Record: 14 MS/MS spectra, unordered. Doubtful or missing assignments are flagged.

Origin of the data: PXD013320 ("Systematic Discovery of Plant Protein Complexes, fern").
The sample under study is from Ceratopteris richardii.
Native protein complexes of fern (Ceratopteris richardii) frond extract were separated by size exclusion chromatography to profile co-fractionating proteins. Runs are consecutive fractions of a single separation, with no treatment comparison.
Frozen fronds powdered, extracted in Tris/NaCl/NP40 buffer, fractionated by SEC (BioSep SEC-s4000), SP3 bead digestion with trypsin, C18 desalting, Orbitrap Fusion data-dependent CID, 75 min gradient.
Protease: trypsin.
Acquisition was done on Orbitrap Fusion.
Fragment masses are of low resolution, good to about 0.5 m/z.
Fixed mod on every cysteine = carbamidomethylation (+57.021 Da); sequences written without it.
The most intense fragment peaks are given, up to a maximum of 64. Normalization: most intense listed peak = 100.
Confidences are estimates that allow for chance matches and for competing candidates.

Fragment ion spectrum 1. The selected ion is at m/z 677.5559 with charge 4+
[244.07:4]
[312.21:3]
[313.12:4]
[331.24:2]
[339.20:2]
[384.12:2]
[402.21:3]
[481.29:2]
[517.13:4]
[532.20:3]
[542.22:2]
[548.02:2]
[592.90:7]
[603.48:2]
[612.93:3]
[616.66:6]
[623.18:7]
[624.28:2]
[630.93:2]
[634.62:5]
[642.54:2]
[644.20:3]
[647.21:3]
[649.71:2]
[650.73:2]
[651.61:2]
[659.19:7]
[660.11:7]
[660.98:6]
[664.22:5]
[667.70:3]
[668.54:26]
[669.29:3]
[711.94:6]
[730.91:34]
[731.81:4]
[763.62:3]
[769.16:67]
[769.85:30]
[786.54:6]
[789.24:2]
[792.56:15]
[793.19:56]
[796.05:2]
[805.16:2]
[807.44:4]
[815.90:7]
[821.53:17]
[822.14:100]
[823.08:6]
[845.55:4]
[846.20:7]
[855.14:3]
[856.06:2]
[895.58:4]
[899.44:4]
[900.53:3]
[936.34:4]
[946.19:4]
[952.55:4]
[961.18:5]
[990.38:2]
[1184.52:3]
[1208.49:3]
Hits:
#1 DGASADGSRPGECGNNYVLYPVDHR selected as M+1: 98%
Elemental formula: C112H168N36O41S; Intensity explained: 53%; From protein: Beta-glucosidase (KP509_04G111300, A0A8T2V0L3)
Fragment annotation: 822.14 y22^3; 769.16 y20^3; 793.19 y21^3; 730.91 y19^3; 659.19 b14^2; 623.18 y5; 899.44 y7; 517.13 b6; 244.07 b3; 900.53 y7 iso1; 402.21 b5; 624.28 y5 iso1; 384.12 b5-H2O

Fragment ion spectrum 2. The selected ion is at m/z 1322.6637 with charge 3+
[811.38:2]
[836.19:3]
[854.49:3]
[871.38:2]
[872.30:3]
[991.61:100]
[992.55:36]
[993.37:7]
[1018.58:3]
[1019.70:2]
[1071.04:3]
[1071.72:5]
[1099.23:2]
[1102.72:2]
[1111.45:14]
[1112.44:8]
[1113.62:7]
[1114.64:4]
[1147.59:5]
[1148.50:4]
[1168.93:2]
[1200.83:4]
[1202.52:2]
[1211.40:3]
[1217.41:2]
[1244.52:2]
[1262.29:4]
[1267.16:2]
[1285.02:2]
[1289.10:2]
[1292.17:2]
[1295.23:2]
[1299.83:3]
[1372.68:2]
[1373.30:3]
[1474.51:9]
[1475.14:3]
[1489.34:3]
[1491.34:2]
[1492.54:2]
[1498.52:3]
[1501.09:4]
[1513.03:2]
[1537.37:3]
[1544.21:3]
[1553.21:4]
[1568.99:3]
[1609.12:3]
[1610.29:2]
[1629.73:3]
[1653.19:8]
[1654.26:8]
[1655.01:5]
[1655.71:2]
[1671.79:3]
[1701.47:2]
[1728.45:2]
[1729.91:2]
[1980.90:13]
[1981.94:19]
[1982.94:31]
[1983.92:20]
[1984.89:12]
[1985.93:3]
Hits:
#1 SGINYTIIRPGGLTNNPPSGNIVMTQEDTLYEGSISR selected as M+1: 85%
Elemental formula: C170H274N48O59S; Intensity explained: 7%; From protein: NAD(P)-binding domain-containing protein (KP509_19G005700, A0A8T2SLL4)
Fragment annotation: 1474.51 y28^2; 1147.59 y21^2; 1018.58 b9; 1671.79 b16; 1629.73 y14; 1019.70 b9 iso1; 1099.23 y20^2; 811.38 y7

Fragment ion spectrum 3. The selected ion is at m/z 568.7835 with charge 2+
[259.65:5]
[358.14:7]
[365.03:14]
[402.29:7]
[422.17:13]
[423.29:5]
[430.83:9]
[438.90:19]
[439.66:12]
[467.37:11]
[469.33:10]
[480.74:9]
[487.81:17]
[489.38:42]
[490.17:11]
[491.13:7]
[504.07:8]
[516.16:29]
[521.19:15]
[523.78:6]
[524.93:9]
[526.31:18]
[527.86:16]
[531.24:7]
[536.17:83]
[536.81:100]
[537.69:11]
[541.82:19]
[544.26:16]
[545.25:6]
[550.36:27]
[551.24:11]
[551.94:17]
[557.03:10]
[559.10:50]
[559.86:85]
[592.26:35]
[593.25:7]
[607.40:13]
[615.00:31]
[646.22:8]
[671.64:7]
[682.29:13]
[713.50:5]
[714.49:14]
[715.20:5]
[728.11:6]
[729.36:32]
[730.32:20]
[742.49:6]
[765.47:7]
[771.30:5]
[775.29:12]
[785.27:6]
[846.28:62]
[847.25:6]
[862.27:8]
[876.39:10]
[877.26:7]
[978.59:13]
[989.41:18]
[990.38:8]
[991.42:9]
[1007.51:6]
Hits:
#1 SATFHAVM(+15.99)QK selected as M+1: 99%
Elemental formula: C49H78N14O15S; Intensity explained: 27%; From protein: Aminopeptidase (KP509_09G084800, A0A8T2U8N0)
Fragment annotation: 559.10 precursor-H2O^2; 489.38 y8^2; 592.26 y5; 729.36 y6; 730.32 y6 iso1; 438.90 y7^2; 989.41 b9; 544.26 b5; 521.19 y4; 422.17 y3; 876.39 y7; 524.93 y9^2; 990.38 b9 iso1; 593.25 y5 iso1; 545.25 b5 iso1

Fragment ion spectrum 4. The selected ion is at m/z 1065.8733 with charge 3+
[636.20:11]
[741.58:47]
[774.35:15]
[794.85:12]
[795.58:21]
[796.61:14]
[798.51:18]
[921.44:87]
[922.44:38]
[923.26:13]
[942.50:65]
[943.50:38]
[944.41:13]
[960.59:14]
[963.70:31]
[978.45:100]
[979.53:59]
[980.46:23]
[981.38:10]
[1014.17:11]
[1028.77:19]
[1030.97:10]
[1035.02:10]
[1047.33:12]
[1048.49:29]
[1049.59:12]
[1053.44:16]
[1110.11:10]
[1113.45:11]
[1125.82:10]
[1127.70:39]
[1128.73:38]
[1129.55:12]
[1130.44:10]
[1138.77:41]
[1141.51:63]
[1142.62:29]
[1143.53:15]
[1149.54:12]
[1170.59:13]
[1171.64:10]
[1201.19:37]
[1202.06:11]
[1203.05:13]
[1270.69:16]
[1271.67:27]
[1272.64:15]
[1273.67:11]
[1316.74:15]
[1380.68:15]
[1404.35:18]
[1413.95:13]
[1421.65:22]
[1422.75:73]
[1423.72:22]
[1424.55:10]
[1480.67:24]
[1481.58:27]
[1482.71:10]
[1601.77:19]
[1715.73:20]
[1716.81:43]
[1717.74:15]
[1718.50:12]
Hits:
#1 LIQPLTEFPMTSELDPLEYGPSTSTITSK: 90%
Elemental formula: C143H227N31O49S; Error: +1.1 ppm; Intensity explained: 47%; From protein: Lipoxygenase (KP509_38G012900, A0A8T2Q1X5)
Fragment annotation: 978.45 y10; 921.44 y9; 942.50 b8; 1141.51 y11; 979.53 y10 iso1; 1127.70 y21^2; 943.50 b8 iso1; 922.44 y9 iso1; 1201.19 y22^2; 963.70 b17^2; 1271.67 b11 or b23-H2O^2; 1481.58 b27^2; 1480.67 y14; 1421.65 y26^2; 1715.73 b15; 798.51 y15^2; 1270.69 y12; 1170.59 b10; 1171.64 b10 iso1

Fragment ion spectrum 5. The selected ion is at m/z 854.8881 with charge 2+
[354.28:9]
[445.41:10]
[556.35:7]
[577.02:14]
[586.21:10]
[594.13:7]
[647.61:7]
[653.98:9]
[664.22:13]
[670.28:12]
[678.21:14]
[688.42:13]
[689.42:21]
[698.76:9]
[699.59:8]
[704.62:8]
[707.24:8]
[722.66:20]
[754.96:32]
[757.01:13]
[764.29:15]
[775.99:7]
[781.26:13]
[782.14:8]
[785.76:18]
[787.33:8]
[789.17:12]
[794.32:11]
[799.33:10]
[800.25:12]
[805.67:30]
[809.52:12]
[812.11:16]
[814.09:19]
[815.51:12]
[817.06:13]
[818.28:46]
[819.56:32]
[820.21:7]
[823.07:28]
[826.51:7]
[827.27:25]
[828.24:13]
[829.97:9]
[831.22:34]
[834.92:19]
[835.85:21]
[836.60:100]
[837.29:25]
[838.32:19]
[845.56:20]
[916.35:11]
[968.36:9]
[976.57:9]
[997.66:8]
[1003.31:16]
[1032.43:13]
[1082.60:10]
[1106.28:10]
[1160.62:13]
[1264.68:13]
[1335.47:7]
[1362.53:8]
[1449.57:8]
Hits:
#1 VTM(+15.99)SNEDEVNEALNK: 99%
Elemental formula: C68H113N19O30S; Error: -0.3 ppm; Intensity explained: 19%; From protein: RRM domain-containing protein (KP509_38G067800, A0A8T2Q5J2)
Fragment annotation: 754.96 y13^2; 805.67 y14^2; 1003.31 b9-H2O; 678.21 b6; 1160.62 y10; 1264.68 b11; 688.42 y6; 670.28 y6-H2O; 916.35 y8; 445.41 y4; 787.33 y7; 556.35 y5-H2O; 1335.47 b12

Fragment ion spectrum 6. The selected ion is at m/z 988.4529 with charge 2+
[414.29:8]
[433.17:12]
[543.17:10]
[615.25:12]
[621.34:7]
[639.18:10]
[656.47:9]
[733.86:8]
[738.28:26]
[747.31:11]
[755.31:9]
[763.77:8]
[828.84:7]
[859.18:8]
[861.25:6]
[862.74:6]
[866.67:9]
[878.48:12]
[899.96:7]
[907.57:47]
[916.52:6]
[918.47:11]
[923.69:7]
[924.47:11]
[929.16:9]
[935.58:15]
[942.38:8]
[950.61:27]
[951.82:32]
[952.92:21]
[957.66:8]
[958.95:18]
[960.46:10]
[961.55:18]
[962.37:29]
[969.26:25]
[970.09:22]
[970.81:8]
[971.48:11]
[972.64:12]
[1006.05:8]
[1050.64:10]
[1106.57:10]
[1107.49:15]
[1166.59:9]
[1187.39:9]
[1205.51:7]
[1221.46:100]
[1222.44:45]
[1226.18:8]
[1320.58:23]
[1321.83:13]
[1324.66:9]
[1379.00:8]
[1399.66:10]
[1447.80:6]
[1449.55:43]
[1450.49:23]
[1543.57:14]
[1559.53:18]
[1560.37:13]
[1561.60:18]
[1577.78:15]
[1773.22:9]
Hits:
#1 GANGVQEVNGN(+0.98)STSNIDNGK: 75%
#2 GANGVQEVN(+0.98)GNSTSNIDNGK: 20%
Same sequence; the site is what is uncertain.
From protein: Aminotransferase class I/classII large domain-containing protein (KP509_02G073800, A0A8T2VFF9)
Fragment annotation, taking the likeliest candidate: 1221.46 y12; 1222.44 y12 iso1; 1449.55 y14; 738.28 b8-NH3; 1450.49 y14 iso1; 1320.58 y13; 935.58 y9; 1107.49 y11; 1577.78 y15; 1543.57 b16; 433.17 y4; 918.47 y9-NH3; 924.47 y18^2; 747.31 y7; 1050.64 y10; 639.18 b7-NH3; 656.47 b7; 755.31 b8

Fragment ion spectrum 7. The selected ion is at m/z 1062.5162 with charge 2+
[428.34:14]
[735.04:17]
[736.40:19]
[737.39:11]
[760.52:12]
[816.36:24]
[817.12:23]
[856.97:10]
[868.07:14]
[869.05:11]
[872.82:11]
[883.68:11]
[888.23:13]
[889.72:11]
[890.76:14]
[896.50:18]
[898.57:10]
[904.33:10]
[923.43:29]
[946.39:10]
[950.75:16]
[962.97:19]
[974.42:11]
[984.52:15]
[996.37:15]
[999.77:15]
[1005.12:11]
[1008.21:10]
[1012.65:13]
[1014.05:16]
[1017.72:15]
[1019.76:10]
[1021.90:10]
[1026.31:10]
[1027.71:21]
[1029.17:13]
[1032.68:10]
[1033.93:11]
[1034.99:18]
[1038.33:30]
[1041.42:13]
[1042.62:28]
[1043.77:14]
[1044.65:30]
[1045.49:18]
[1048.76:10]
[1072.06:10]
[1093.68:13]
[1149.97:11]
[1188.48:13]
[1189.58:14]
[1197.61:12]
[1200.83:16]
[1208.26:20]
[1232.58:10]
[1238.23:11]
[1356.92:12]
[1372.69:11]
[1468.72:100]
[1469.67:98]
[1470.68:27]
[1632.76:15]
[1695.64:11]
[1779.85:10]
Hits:
#1 SGAEFYPYGLDYFGKPVGR selected as M+1: 99%
Elemental formula: C101H139N23O28; Intensity explained: 30%; From protein: GDSL esterase/lipase (KP509_12G049200, A0A8T2TNN8)
Fragment annotation: 1468.72 y13; 1469.67 y13 iso1; 1038.33 y9; 923.43 y8; 816.36 y14^2; 735.04 y13^2; 428.34 y4; 760.52 y7; 1695.64 b15

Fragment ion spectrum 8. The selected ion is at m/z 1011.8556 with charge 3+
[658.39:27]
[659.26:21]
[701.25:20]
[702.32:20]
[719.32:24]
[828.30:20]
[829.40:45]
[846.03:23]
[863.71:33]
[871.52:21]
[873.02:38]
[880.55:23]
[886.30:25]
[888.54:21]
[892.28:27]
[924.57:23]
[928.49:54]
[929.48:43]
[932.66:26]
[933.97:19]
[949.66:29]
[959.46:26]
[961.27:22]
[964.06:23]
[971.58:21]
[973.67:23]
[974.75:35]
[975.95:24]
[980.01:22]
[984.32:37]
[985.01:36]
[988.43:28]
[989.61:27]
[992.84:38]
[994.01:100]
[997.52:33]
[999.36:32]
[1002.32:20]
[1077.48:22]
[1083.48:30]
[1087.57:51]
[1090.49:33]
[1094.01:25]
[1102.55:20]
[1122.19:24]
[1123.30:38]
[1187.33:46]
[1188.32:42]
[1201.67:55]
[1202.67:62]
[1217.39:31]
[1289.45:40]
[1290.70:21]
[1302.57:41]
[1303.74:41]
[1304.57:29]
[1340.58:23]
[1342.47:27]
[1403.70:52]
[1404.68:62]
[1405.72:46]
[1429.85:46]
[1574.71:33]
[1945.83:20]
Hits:
#1 IGDTPLIGAGNYSN(+0.98)QLCAVSATGIGEAIIR selected as M+1: 25%
#2 IGDTPLIGAGNYSNQLCAVSATGIGEAIIR selected as M+2: 15%
#3 IGDTPLIGAGN(+0.98)YSNQLCAVSATGIGEAIIR selected as M+1: 10%
#4 IGDTPLIGAGNYSNQ(+0.98)LCAVSATGIGEAIIR selected as M+1: 10%
Deamidation and a 13C precursor both add about 1 Da.
Fragment annotation, taking the likeliest candidate: 1087.57 y11; 1429.85 b29^2; 658.39 y6; 1094.01 b22-H2O^2; 973.67 b19^2; 888.54 b17^2; 1945.83 b19; 828.30 y8

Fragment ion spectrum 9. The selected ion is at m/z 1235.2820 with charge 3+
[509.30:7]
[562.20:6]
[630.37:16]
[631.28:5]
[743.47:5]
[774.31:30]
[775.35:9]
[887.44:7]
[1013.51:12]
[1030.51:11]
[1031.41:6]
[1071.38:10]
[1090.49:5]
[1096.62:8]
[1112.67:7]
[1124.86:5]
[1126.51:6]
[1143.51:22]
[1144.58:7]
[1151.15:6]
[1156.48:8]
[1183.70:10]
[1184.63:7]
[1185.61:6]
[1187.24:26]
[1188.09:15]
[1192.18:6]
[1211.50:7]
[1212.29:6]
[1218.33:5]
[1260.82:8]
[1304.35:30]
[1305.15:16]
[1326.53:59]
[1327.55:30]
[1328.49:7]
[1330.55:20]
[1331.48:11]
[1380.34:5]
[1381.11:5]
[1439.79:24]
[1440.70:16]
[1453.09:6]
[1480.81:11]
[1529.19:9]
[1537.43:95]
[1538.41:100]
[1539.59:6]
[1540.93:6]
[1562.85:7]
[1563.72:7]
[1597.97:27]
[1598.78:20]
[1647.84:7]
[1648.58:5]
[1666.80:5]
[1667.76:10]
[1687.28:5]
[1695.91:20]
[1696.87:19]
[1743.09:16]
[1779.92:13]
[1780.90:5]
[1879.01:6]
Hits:
#1 AGPALVPYTLLSPNPAPADSHTSDPGMTGSGIPNSISI selected as M+1: 90%
Elemental formula: C162H256N42O55S; Intensity explained: 38%; From protein: Lipoxygenase (KP509_38G012900, A0A8T2Q1X5)
Fragment annotation: 1537.43 b32^2; 1304.35 y27^2; 1597.97 y32^2; 1187.24 b24^2; 1330.55 y14; 1743.09 b36^2; 630.37 y6; 1013.51 y21-H2O^2; 1480.81 b31^2; 1331.48 y14 iso1; 1071.38 y22^2; 1183.70 b12; 1260.82 y26^2; 1096.62 b11; 509.30 b6; 887.44 y9; 1184.63 b12 iso1; 1563.72 b16 iso1; 1562.85 b16; 1380.34 b28^2; 631.28 y6 iso1; 743.47 y7

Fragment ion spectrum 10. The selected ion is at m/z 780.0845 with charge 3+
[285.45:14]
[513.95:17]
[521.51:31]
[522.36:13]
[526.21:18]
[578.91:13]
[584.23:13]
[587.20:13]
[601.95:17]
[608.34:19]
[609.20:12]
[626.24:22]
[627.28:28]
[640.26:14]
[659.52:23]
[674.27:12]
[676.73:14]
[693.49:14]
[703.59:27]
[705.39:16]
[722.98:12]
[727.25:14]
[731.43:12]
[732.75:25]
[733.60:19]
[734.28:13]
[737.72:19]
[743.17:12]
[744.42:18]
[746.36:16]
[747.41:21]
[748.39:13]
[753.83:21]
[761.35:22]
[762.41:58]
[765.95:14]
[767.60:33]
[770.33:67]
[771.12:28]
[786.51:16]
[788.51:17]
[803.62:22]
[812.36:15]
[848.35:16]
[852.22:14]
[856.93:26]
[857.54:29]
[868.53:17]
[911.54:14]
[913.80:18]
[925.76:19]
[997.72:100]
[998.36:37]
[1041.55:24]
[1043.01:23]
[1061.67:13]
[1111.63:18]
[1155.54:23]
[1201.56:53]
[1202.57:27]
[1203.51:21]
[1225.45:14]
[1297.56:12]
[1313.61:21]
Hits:
#1 VNMPPSPPGFSAN(+0.98)PVIMLLDLK: 55%
#2 VNMPPSPPGFSANPVIMLLDLK selected as M+1: 15%
Deamidation and a 13C precursor both add about 1 Da.
Fragment annotation, taking the likeliest candidate: 997.72 y19^2; 521.51 y9^2; 856.93 y16^2; 1041.55 y9; 626.24 b6; 747.41 b15^2; 608.34 b6-H2O; 705.39 b7-H2O; 578.91 y10^2; 1297.56 b13; 731.43 y13^2

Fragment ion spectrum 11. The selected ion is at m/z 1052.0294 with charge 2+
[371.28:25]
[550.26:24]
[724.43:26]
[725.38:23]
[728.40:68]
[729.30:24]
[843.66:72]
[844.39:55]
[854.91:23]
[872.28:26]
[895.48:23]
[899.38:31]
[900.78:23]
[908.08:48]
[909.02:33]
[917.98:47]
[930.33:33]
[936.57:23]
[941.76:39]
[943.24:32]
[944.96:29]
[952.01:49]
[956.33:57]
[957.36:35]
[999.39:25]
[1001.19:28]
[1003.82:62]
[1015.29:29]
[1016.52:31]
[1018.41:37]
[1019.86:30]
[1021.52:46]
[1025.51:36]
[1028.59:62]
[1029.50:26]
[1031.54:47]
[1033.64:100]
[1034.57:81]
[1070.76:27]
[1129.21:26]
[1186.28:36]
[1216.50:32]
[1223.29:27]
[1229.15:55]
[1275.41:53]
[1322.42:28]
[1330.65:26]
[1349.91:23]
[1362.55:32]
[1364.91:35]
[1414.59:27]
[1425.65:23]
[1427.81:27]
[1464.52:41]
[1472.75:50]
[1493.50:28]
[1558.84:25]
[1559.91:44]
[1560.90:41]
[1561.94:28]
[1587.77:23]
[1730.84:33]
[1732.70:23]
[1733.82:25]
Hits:
#1 TWQVDAANFLIDGHYPVR selected as M+1: 99%
Elemental formula: C97H140N26O27; Intensity explained: 33%; From protein: 2-carboxy-D-arabinitol-1-phosphatase (KP509_26G038700, A0A8T2RLU1)
Fragment annotation: 1033.64 b9; 1034.57 b9 iso1; 843.66 y7; 728.40 y6; 956.33 y8; 844.39 y15^2; 1472.75 y13; 908.08 y16^2; 957.36 y8 iso1; 1216.50 y10; 1015.29 b9-H2O; 1001.19 y17^2; 1414.59 b13-NH3; 1330.65 y11; 371.28 y3; 729.30 y6 iso1; 1587.77 y14

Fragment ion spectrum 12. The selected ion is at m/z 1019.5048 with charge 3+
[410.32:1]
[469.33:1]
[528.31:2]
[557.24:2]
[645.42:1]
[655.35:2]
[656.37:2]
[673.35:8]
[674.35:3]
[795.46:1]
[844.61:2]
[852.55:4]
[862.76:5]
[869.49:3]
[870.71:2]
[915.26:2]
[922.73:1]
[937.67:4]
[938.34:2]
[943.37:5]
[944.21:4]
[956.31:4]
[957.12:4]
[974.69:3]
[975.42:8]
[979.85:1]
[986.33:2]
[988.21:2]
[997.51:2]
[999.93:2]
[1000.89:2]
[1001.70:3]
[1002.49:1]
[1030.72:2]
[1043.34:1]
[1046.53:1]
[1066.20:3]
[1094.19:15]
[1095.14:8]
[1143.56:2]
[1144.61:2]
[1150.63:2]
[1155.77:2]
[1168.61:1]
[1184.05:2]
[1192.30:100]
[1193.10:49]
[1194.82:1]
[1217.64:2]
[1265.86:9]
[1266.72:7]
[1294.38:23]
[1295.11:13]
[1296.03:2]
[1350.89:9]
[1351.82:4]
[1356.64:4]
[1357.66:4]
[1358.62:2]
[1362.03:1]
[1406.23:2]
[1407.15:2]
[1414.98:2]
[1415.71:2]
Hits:
#1 VQQLGFPVGAFPAQGVVMGGHSWGAWESR selected as M+1: 90%
Elemental formula: C140H203N39O37S; Intensity explained: 51%; From protein: Uncharacterized protein (KP509_20G012800, A0A8T2SGY3)
Fragment annotation: 1192.30 y23^2; 1294.38 y25^2; 1094.19 y21^2; 1350.89 y26^2; 1265.86 y24^2; 673.35 b6; 852.55 b8-NH3; 956.31 y18^2; 674.35 b6 iso1; 869.49 b8; 997.51 b10; 1414.98 y27^2; 1144.61 b11; 986.33 y28^3; 656.37 b6-NH3

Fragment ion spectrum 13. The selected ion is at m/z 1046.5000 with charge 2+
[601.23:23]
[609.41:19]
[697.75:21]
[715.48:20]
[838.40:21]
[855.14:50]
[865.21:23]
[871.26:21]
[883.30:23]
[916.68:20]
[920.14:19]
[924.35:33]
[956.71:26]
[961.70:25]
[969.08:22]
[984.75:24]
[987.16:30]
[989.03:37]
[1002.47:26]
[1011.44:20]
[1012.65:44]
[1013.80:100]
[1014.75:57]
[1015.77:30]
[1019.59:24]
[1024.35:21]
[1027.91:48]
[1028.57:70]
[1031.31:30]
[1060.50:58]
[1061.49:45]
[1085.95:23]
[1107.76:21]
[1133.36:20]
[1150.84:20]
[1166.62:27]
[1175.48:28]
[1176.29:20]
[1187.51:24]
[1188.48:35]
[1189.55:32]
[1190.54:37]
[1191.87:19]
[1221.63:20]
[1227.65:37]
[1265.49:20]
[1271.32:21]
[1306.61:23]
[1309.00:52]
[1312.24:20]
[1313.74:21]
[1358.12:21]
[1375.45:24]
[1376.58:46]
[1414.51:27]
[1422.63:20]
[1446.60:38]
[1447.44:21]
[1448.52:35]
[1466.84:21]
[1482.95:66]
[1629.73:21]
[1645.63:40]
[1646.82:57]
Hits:
#1 IGELENEMDPVAALYPSDK selected as M+1: 55%
Fragment annotation: 1060.50 y10; 1061.49 y10 iso1; 1645.63 b15; 1227.65 b11; 1031.31 b9; 1175.48 y11; 1306.61 y12; 1176.29 y11 iso1; 609.41 y5

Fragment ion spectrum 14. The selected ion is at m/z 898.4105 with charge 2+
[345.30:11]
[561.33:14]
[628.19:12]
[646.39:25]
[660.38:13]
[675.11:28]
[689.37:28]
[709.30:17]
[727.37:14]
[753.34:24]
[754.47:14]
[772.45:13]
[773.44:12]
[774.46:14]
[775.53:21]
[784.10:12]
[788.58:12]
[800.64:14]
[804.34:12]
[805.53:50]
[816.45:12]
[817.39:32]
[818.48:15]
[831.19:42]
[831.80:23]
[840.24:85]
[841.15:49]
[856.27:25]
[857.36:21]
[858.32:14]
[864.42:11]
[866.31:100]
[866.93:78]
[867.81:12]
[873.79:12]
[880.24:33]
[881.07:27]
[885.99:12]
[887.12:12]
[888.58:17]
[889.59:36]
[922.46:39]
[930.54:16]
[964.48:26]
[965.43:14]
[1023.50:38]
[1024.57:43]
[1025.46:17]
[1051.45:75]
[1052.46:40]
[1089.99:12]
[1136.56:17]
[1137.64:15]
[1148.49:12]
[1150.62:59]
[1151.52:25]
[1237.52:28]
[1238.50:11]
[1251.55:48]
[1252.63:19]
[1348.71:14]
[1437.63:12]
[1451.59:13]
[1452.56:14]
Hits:
#1 PGEAGM(+15.99)SWFQGTADAVR: 70%
Fragment annotation: 1150.62 y10; 889.59 precursor-H2O^2; 817.39 y8; 689.37 y7; 1237.52 y11; 964.48 y9; 646.39 b7; 1151.52 y10 iso1; 818.48 y8 iso1; 965.43 y9 iso1; 1452.56 b14 iso1; 1451.59 b14; 804.34 a8; 628.19 b7-H2O; 1238.50 y11 iso1; 345.30 y3